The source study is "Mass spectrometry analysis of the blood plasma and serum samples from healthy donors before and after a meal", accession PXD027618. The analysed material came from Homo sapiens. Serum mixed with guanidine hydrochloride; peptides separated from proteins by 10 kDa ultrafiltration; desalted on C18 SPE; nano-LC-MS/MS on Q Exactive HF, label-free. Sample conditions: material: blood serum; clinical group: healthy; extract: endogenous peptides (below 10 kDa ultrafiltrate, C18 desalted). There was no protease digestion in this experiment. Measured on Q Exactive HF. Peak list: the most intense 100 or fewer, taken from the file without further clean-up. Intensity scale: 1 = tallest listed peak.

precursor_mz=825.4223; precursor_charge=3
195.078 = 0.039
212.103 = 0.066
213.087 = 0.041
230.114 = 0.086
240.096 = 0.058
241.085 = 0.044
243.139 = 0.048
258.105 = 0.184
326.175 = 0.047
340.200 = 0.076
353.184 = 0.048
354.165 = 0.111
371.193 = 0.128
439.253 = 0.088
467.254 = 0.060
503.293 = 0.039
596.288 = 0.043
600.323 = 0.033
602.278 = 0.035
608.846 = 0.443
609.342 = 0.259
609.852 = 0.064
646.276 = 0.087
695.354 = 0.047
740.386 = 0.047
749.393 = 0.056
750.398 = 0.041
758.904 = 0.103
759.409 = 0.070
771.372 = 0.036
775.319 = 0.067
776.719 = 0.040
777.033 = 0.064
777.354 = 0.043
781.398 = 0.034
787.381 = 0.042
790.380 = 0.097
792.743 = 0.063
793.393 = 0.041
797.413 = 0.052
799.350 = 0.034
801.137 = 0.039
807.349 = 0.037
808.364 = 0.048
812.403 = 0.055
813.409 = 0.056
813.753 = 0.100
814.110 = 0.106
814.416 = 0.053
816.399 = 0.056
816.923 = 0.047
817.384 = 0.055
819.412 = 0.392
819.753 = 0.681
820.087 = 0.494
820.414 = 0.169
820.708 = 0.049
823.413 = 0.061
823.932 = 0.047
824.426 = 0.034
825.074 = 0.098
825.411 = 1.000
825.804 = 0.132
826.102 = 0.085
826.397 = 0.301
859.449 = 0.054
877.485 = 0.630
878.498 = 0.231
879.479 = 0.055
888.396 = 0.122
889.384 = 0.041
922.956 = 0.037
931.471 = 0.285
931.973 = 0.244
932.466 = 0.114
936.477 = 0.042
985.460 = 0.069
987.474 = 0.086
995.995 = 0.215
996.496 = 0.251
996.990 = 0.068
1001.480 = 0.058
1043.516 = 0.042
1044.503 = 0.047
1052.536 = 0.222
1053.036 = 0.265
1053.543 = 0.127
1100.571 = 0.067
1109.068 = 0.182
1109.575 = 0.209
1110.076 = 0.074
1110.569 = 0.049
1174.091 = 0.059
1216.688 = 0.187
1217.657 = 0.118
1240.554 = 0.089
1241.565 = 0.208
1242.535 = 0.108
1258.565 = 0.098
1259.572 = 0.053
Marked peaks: 212.10 = internal-PN, 213.09 = internal-DP, 230.11 = a(2), 240.10 = b(2)-18, 241.09 = b(2)-17, 258.11 = b(2), 340.20 = internal-PNK, 353.18 = b(3)-18, 354.17 = b(3)-17, 371.19 = b(3), 439.25 = y(8)^2, 467.25 = b(4)-17, 503.29 = y(9)^2, 596.29 = b(5)-17, 600.32 = y(11)-17^2, 608.85 = y(11)^2, 609.34 = y(11)^2 M+1, 758.90 = y(14)^2, 759.41 = y(14)^2 M+1, 790.38 = b(14)-18^2, 819.41 = p-18^3, 819.75 = p-17^3, 820.09 = p-17^3 M+1, 820.41 = p-17^3 M+2, 877.49 = y(8), 922.96 = y(17)-17^2, 931.47 = y(17)^2, 931.97 = y(17)^2 M+1, 987.47 = y(18)-17^2, 996.00 = y(18)^2, 996.50 = y(18)^2 M+1, 996.99 = y(18)^2 M+2, 1043.52 = y(19)-18^2, 1052.54 = y(19)^2, 1053.04 = y(19)^2 M+1, 1053.54 = y(19)^2 M+2, 1100.57 = y(20)-17^2, 1109.07 = y(20)^2, 1109.58 = y(20)^2 M+1, 1110.08 = y(20)^2 M+2, 1110.57 = y(20)^2 M+3, 1216.69 = y(11), 1240.55 = b(11)-18, 1241.57 = b(11)-17, 1258.57 = b(11), 1259.57 = b(11) M+1
Possible identities:
#1 QEILESEEKGDPNKPSGFRSVK [0.90]
Theoretical neutral mass: 2473.2449 Da; Share of listed intensity explained: 62%; Backbone bonds with an ion: 8 of 21; Organism: Homo sapiens; Measured neutral mass: 2473.245 Da; Order taken from the database: Q1-E2, S6-E8, K9-D11, P12-N13, P15-K22